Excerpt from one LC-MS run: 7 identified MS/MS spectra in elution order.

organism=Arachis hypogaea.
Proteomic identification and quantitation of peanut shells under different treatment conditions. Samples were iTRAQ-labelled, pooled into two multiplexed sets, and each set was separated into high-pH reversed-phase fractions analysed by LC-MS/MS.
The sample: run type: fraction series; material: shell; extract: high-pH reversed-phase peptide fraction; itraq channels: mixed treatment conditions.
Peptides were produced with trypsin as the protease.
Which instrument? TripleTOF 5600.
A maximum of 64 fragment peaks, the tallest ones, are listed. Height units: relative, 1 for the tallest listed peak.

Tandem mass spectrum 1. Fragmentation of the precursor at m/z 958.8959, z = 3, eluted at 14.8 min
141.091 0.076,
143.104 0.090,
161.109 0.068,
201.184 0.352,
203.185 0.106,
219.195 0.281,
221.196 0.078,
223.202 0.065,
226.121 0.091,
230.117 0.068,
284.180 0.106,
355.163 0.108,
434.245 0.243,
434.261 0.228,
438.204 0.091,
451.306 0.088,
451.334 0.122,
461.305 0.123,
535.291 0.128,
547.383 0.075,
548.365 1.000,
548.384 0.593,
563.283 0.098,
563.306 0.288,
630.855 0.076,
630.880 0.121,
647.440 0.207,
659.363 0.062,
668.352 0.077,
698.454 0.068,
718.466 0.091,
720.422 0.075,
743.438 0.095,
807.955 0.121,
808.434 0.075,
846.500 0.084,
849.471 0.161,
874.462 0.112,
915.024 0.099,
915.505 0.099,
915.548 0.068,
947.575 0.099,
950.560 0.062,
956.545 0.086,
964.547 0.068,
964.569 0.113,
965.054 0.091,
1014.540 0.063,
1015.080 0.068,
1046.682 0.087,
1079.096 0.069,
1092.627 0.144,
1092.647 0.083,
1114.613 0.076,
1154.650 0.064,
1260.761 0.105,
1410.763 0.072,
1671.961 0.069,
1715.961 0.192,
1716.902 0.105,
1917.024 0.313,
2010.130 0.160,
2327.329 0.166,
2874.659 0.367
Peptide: (+304.21)-EEPK(+304.21)PAPQETLVTQAVPK(+304.21), probability 0.99
Modifications: an iTRAQ 8-plex tag on the N-terminus, an iTRAQ 8-plex tag on K4 and an iTRAQ 8-plex tag on K18
Precursor mass error: +1.0 ppm
Intensity explained: 40%
Ions assigned:
141.091 0.076 ?,
143.104 0.090 ?,
161.109 0.068 ?,
201.184 0.352 ?,
203.185 0.106 ?,
219.195 0.281 ?,
221.196 0.078 ?,
223.202 0.065 ?,
226.121 0.091 ?,
230.117 0.068 ?,
284.180 0.106 ?,
355.163 0.108 internal-PQE,
434.245 0.243 ?,
434.261 0.228 b1,
438.204 0.091 ?,
451.306 0.088 ?,
451.334 0.122 ?,
461.305 0.123 ?,
535.291 0.128 ?,
547.383 0.075 ?,
548.365 1.000 y2,
548.384 0.593 ?,
563.283 0.098 ?,
563.306 0.288 b2,
630.855 0.076 ?,
630.880 0.121 b6^2,
647.440 0.207 y3,
659.363 0.062 ?,
668.352 0.077 ?,
698.454 0.068 internal-PK(+304.21)PA,
718.466 0.091 y4,
720.422 0.075 ?,
743.438 0.095 b8^2,
807.955 0.121 b9^2,
808.434 0.075 ?,
846.500 0.084 ?,
849.471 0.161 b10-H2O^2,
874.462 0.112 ?,
915.024 0.099 b11^2,
915.505 0.099 ?,
915.548 0.068 ?,
947.575 0.099 y6,
950.560 0.062 ?,
956.545 0.086 ?,
964.547 0.068 b12^2,
964.569 0.113 ?,
965.054 0.091 b12^2+i,
1014.540 0.063 ?,
1015.080 0.068 b13^2,
1046.682 0.087 ?,
1079.096 0.069 b14^2,
1092.627 0.144 ?,
1092.647 0.083 b4,
1114.613 0.076 b15^2,
1154.650 0.064 ?,
1260.761 0.105 b6,
1410.763 0.072 ?,
1671.961 0.069 ?,
1715.961 0.192 b10,
1716.902 0.105 ?,
1917.024 0.313 ?,
2010.130 0.160 ?,
2327.329 0.166 b16,
2874.659 0.367 ?

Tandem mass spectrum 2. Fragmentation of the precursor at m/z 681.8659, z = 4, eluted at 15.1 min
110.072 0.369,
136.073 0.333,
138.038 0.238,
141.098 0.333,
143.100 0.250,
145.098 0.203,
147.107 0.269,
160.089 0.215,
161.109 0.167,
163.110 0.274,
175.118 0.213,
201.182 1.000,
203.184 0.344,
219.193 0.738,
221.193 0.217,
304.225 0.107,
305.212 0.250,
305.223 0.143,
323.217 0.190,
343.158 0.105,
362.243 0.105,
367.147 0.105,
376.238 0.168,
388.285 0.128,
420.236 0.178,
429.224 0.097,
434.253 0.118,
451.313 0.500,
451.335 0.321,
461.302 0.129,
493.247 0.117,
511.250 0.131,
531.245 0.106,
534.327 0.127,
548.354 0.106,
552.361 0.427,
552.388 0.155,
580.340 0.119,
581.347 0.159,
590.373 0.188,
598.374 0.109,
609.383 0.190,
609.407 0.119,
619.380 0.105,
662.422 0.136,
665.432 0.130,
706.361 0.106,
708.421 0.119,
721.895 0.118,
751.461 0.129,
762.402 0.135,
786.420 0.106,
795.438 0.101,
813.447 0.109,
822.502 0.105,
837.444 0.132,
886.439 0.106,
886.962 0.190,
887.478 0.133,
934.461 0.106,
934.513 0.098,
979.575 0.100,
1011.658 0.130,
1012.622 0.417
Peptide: (+304.21)-FQK(+304.21)PGEM(+15.99)EAEMAAAGTK(+304.21), probability 0.95
Modifications: an iTRAQ 8-plex tag on the N-terminus, an iTRAQ 8-plex tag on K3, oxidation on M7 and an iTRAQ 8-plex tag on K17
Precursor mass error: -1.7 ppm
Intensity explained: 21%
Ions assigned:
110.072 0.369 ?,
136.073 0.333 ?,
138.038 0.238 ?,
141.098 0.333 ?,
143.100 0.250 ?,
145.098 0.203 ?,
147.107 0.269 ?,
160.089 0.215 ?,
161.109 0.167 ?,
163.110 0.274 ?,
175.118 0.213 ?,
201.182 1.000 ?,
203.184 0.344 ?,
219.193 0.738 ?,
221.193 0.217 ?,
304.225 0.107 ?,
305.212 0.250 tag ion,
305.223 0.143 ?,
323.217 0.190 ?,
343.158 0.105 ?,
362.243 0.105 ?,
367.147 0.105 ?,
376.238 0.168 y5^2,
388.285 0.128 ?,
420.236 0.178 ?,
429.224 0.097 ?,
434.253 0.118 ?,
451.313 0.500 y1,
451.335 0.321 ?,
461.302 0.129 ?,
493.247 0.117 ?,
511.250 0.131 ?,
531.245 0.106 ?,
534.327 0.127 ?,
548.354 0.106 ?,
552.361 0.427 y2,
552.388 0.155 ?,
580.340 0.119 b2,
581.347 0.159 ?,
590.373 0.188 ?,
598.374 0.109 ?,
609.383 0.190 y3,
609.407 0.119 ?,
619.380 0.105 ?,
662.422 0.136 y4-H2O,
665.432 0.130 ?,
706.361 0.106 ?,
708.421 0.119 ?,
721.895 0.118 b7^2,
751.461 0.129 y5,
762.402 0.135 ?,
786.420 0.106 b8^2,
795.438 0.101 ?,
813.447 0.109 ?,
822.502 0.105 y6,
837.444 0.132 ?,
886.439 0.106 ?,
886.962 0.190 ?,
887.478 0.133 ?,
934.461 0.106 ?,
934.513 0.098 ?,
979.575 0.100 ?,
1011.658 0.130 ?,
1012.622 0.417 b3

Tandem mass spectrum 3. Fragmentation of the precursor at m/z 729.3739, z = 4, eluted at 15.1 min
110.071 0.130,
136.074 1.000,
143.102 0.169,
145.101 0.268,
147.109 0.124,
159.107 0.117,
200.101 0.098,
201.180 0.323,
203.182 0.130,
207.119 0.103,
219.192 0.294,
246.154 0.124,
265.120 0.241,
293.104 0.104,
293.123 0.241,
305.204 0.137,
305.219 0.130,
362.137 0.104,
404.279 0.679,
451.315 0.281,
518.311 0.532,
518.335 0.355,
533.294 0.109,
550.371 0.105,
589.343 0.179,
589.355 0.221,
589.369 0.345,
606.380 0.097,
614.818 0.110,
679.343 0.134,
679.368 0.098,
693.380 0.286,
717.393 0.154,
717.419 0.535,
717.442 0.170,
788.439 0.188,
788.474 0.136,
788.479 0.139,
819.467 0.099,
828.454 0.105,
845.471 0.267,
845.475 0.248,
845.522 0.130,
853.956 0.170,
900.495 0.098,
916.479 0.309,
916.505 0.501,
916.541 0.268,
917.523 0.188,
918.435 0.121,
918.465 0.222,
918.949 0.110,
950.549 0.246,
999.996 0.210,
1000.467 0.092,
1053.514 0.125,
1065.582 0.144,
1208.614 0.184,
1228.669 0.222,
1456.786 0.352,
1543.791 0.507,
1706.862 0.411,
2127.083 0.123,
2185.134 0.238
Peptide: (+304.21)-VNAQAGAYEYSVEYDQTNK(+304.21)R, probability 0.99
Modifications: an iTRAQ 8-plex tag on the N-terminus and an iTRAQ 8-plex tag on K19
Precursor mass error: -1.8 ppm
Intensity explained: 48%
Source protein: MPN domain-containing protein (Ahy_B08g089640, A0A444XYF5)
Residues: 120-139
Ions assigned:
110.071 0.130 ?,
136.074 1.000 Imm-Y,
143.102 0.169 ?,
145.101 0.268 ?,
147.109 0.124 ?,
159.107 0.117 ?,
200.101 0.098 internal-AQ,
201.180 0.323 ?,
203.182 0.130 ?,
207.119 0.103 ?,
219.192 0.294 ?,
246.154 0.124 ?,
265.120 0.241 ?,
293.104 0.104 ?,
293.123 0.241 ?,
305.204 0.137 ?,
305.219 0.130 ?,
362.137 0.104 ?,
404.279 0.679 b1,
451.315 0.281 ?,
518.311 0.532 b2,
518.335 0.355 ?,
533.294 0.109 y6^2,
550.371 0.105 ?,
589.343 0.179 ?,
589.355 0.221 b3,
589.369 0.345 ?,
606.380 0.097 ?,
614.818 0.110 y7^2,
679.343 0.134 y8^2,
679.368 0.098 ?,
693.380 0.286 ?,
717.393 0.154 ?,
717.419 0.535 b4,
717.442 0.170 ?,
788.439 0.188 b5,
788.474 0.136 ?,
788.479 0.139 ?,
819.467 0.099 ?,
828.454 0.105 b6-NH3,
845.471 0.267 ?,
845.475 0.248 b6,
845.522 0.130 ?,
853.956 0.170 ?,
900.495 0.098 ?,
916.479 0.309 ?,
916.505 0.501 b7,
916.541 0.268 ?,
917.523 0.188 ?,
918.435 0.121 ?,
918.465 0.222 y12^2,
918.949 0.110 ?,
950.549 0.246 y5,
999.996 0.210 y13^2,
1000.467 0.092 ?,
1053.514 0.125 ?,
1065.582 0.144 y6,
1208.614 0.184 b9,
1228.669 0.222 y7,
1456.786 0.352 y9,
1543.791 0.507 y10,
1706.862 0.411 y11,
2127.083 0.123 ?,
2185.134 0.238 ?

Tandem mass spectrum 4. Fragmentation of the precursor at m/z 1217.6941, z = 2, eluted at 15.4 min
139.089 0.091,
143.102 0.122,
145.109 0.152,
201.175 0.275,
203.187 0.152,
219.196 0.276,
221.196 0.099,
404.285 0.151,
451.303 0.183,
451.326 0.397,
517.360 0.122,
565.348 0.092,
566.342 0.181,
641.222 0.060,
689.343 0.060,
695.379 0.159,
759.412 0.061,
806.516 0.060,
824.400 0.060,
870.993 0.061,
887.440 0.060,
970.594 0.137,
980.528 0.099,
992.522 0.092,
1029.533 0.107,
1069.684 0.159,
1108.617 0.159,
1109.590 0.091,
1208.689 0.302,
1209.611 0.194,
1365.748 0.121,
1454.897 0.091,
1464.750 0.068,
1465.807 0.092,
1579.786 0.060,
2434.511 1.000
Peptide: (+304.21)-VIRPAEVGVTQGVEEDK(+304.21), probability 0.99
Modifications: an iTRAQ 8-plex tag on the N-terminus and an iTRAQ 8-plex tag on K17
Precursor mass error: +2.0 ppm
Intensity explained: 35%
Source protein: GrpE protein homolog (Ahy_A07g031245, A0A445C3C5)
Residues: 1024-1040
Ions assigned:
139.089 0.091 ?,
143.102 0.122 ?,
145.109 0.152 ?,
201.175 0.275 ?,
203.187 0.152 ?,
219.196 0.276 ?,
221.196 0.099 ?,
404.285 0.151 b1,
451.303 0.183 ?,
451.326 0.397 y1,
517.360 0.122 b2,
565.348 0.092 ?,
566.342 0.181 y2,
641.222 0.060 ?,
689.343 0.060 ?,
695.379 0.159 y3,
759.412 0.061 ?,
806.516 0.060 ?,
824.400 0.060 ?,
870.993 0.061 ?,
887.440 0.060 ?,
970.594 0.137 b6,
980.528 0.099 y6,
992.522 0.092 b16^2,
1029.533 0.107 ?,
1069.684 0.159 b7,
1108.617 0.159 ?,
1109.590 0.091 ?,
1208.689 0.302 parent-H2O^2,
1209.611 0.194 y8,
1365.748 0.121 ?,
1454.897 0.091 ?,
1464.750 0.068 ?,
1465.807 0.092 ?,
1579.786 0.060 ?,
2434.511 1.000 ?

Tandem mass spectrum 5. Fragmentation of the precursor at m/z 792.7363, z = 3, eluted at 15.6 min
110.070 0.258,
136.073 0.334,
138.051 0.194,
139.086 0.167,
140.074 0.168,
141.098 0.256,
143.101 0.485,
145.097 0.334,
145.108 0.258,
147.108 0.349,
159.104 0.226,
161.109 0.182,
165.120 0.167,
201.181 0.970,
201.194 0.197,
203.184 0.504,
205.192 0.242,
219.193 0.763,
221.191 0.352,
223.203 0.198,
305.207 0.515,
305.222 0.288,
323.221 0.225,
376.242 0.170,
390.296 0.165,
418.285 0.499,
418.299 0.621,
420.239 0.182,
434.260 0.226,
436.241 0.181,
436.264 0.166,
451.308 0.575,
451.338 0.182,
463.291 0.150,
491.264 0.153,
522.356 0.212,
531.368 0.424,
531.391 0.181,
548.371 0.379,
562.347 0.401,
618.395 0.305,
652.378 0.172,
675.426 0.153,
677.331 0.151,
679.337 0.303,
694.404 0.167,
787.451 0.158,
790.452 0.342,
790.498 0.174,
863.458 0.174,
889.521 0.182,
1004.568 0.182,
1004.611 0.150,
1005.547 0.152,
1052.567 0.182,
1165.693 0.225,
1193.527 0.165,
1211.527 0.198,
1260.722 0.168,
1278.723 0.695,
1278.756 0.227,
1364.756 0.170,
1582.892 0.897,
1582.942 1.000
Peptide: (+304.21)-AGMDVEC(+57.02)GSYLTEHAK(+304.21), probability 0.90
Modifications: an iTRAQ 8-plex tag on the N-terminus, carbamidomethylation on C7 and an iTRAQ 8-plex tag on K16
Precursor mass error: +6.7 ppm
Intensity explained: 9%
Ions assigned:
110.070 0.258 Imm-H,
136.073 0.334 Imm-Y,
138.051 0.194 ?,
139.086 0.167 ?,
140.074 0.168 ?,
141.098 0.256 ?,
143.101 0.485 ?,
145.097 0.334 ?,
145.108 0.258 ?,
147.108 0.349 ?,
159.104 0.226 ?,
161.109 0.182 ?,
165.120 0.167 ?,
201.181 0.970 ?,
201.194 0.197 ?,
203.184 0.504 ?,
205.192 0.242 ?,
219.193 0.763 ?,
221.191 0.352 ?,
223.203 0.198 ?,
305.207 0.515 ?,
305.222 0.288 ?,
323.221 0.225 ?,
376.242 0.170 b1,
390.296 0.165 ?,
418.285 0.499 ?,
418.299 0.621 ?,
420.239 0.182 ?,
434.260 0.226 ?,
436.241 0.181 ?,
436.264 0.166 ?,
451.308 0.575 ?,
451.338 0.182 ?,
463.291 0.150 ?,
491.264 0.153 ?,
522.356 0.212 y2,
531.368 0.424 ?,
531.391 0.181 ?,
548.371 0.379 ?,
562.347 0.401 ?,
618.395 0.305 ?,
652.378 0.172 ?,
675.426 0.153 ?,
677.331 0.151 ?,
679.337 0.303 b4,
694.404 0.167 ?,
787.451 0.158 ?,
790.452 0.342 ?,
790.498 0.174 ?,
863.458 0.174 ?,
889.521 0.182 y5,
1004.568 0.182 ?,
1004.611 0.150 ?,
1005.547 0.152 ?,
1052.567 0.182 ?,
1165.693 0.225 ?,
1193.527 0.165 b9-H2O,
1211.527 0.198 b9,
1260.722 0.168 ?,
1278.723 0.695 ?,
1278.756 0.227 ?,
1364.756 0.170 ?,
1582.892 0.897 ?,
1582.942 1.000 ?

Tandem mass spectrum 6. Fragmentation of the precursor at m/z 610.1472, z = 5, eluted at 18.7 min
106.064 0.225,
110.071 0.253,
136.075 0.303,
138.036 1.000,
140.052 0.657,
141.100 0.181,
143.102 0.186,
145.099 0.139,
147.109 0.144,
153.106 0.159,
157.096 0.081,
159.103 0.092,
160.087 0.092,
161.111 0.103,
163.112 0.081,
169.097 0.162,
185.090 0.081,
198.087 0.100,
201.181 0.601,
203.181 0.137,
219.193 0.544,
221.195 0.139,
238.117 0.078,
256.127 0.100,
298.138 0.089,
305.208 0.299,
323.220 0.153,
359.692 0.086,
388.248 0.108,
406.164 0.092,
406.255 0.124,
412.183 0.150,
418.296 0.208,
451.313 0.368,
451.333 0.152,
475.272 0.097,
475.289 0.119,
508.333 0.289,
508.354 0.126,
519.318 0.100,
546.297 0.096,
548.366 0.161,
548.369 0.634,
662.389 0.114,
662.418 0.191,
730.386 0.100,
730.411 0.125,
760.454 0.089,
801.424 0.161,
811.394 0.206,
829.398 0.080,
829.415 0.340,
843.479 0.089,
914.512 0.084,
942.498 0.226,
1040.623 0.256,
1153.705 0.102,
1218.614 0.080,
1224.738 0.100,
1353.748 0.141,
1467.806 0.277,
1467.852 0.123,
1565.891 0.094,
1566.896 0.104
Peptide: (+304.21)-K(+304.21)STDIAENVPAENPVIPDPK(+304.21), probability 0.90
Modifications: an iTRAQ 8-plex tag on the N-terminus, an iTRAQ 8-plex tag on K1 and an iTRAQ 8-plex tag on K20
Precursor mass error: -3.9 ppm
Intensity explained: 16%
Ions assigned:
106.064 0.225 ?,
110.071 0.253 ?,
136.075 0.303 ?,
138.036 1.000 ?,
140.052 0.657 ?,
141.100 0.181 ?,
143.102 0.186 ?,
145.099 0.139 ?,
147.109 0.144 ?,
153.106 0.159 ?,
157.096 0.081 ?,
159.103 0.092 ?,
160.087 0.092 ?,
161.111 0.103 ?,
163.112 0.081 ?,
169.097 0.162 ?,
185.090 0.081 ?,
198.087 0.100 ?,
201.181 0.601 ?,
203.181 0.137 ?,
219.193 0.544 ?,
221.195 0.139 ?,
238.117 0.078 ?,
256.127 0.100 ?,
298.138 0.089 ?,
305.208 0.299 ?,
323.220 0.153 ?,
359.692 0.086 ?,
388.248 0.108 ?,
406.164 0.092 ?,
406.255 0.124 ?,
412.183 0.150 ?,
418.296 0.208 ?,
451.313 0.368 y1,
451.333 0.152 ?,
475.272 0.097 ?,
475.289 0.119 ?,
508.333 0.289 ?,
508.354 0.126 ?,
519.318 0.100 ?,
546.297 0.096 ?,
548.366 0.161 ?,
548.369 0.634 y2,
662.389 0.114 ?,
662.418 0.191 ?,
730.386 0.100 ?,
730.411 0.125 ?,
760.454 0.089 y4,
801.424 0.161 ?,
811.394 0.206 ?,
829.398 0.080 ?,
829.415 0.340 ?,
843.479 0.089 ?,
914.512 0.084 ?,
942.498 0.226 ?,
1040.623 0.256 b4,
1153.705 0.102 b5,
1218.614 0.080 ?,
1224.738 0.100 b6,
1353.748 0.141 ?,
1467.806 0.277 b8,
1467.852 0.123 ?,
1565.891 0.094 ?,
1566.896 0.104 b9

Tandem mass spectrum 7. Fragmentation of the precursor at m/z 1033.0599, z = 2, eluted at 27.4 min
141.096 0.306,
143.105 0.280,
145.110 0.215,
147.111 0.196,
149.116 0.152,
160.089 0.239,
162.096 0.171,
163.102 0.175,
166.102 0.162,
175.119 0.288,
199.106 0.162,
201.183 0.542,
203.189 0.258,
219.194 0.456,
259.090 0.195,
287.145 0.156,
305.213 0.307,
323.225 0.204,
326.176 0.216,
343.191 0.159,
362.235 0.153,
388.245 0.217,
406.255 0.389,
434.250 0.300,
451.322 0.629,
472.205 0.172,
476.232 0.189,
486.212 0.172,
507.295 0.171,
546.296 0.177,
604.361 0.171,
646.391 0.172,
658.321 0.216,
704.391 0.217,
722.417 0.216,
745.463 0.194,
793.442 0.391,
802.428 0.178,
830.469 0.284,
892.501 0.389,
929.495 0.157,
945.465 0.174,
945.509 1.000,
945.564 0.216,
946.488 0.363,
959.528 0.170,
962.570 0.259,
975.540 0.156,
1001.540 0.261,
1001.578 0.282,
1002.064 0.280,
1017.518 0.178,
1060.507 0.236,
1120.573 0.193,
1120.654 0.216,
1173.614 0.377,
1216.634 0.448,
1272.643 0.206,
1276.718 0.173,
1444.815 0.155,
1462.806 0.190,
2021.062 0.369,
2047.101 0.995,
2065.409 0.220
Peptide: (+304.21)-TTGGTAVIDGGLATELER, probability 0.90
Modifications: an iTRAQ 8-plex tag on the N-terminus
Precursor mass error: +2.3 ppm
Intensity explained: 25%
Ions assigned:
141.096 0.306 ?,
143.105 0.280 ?,
145.110 0.215 ?,
147.111 0.196 ?,
149.116 0.152 ?,
160.089 0.239 ?,
162.096 0.171 ?,
163.102 0.175 ?,
166.102 0.162 ?,
175.119 0.288 y1,
199.106 0.162 ?,
201.183 0.542 ?,
203.189 0.258 ?,
219.194 0.456 ?,
259.090 0.195 ?,
287.145 0.156 ?,
305.213 0.307 tag ion,
323.225 0.204 ?,
326.176 0.216 ?,
343.191 0.159 ?,
362.235 0.153 ?,
388.245 0.217 ?,
406.255 0.389 b1,
434.250 0.300 ?,
451.322 0.629 ?,
472.205 0.172 ?,
476.232 0.189 ?,
486.212 0.172 ?,
507.295 0.171 ?,
546.296 0.177 y4,
604.361 0.171 ?,
646.391 0.172 ?,
658.321 0.216 ?,
704.391 0.217 b5-H2O,
722.417 0.216 ?,
745.463 0.194 ?,
793.442 0.391 b6,
802.428 0.178 ?,
830.469 0.284 ?,
892.501 0.389 b7,
929.495 0.157 ?,
945.465 0.174 ?,
945.509 1.000 y9,
945.564 0.216 ?,
946.488 0.363 ?,
959.528 0.170 ?,
962.570 0.259 ?,
975.540 0.156 ?,
1001.540 0.261 ?,
1001.578 0.282 ?,
1002.064 0.280 ?,
1017.518 0.178 ?,
1060.507 0.236 y10,
1120.573 0.193 ?,
1120.654 0.216 ?,
1173.614 0.377 y11,
1216.634 0.448 b11-H2O,
1272.643 0.206 ?,
1276.718 0.173 ?,
1444.815 0.155 ?,
1462.806 0.190 ?,
2021.062 0.369 ?,
2047.101 0.995 ?,
2065.409 0.220 ?